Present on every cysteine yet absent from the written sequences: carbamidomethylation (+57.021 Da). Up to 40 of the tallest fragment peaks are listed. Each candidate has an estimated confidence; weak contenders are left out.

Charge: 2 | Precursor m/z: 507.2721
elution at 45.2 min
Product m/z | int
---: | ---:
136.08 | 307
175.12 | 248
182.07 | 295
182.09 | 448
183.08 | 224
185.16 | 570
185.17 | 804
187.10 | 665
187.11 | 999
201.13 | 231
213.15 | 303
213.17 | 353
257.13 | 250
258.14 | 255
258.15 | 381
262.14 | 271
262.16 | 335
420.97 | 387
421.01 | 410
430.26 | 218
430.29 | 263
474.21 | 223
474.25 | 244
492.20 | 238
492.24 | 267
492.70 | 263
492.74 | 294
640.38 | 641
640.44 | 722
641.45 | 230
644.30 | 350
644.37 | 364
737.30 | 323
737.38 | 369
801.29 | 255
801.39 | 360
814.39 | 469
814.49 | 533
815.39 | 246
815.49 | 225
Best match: AQGLGLPDSR
How sure: very likely
Could also be: n/a
Chemical formula: C42H72N14O15
Precursor error: -0.5 ppm
Backbone bonds with an ion: 6 of 9
Residues whose order the peaks leave open: A1-Q2, G5-L6, P7-D8
Marked peaks: y1 (175.12), y2 (262.16), y4 (474.25), y6 (644.37), y8 (814.49), b3 (257.13), b2-H2O (182.09), y8 isotope (815.39)

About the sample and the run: Cleaved with trypsin. Instrument of acquisition: Orbitrap Fusion Lumos. Expect fragment mass errors of up to 0.5 m/z.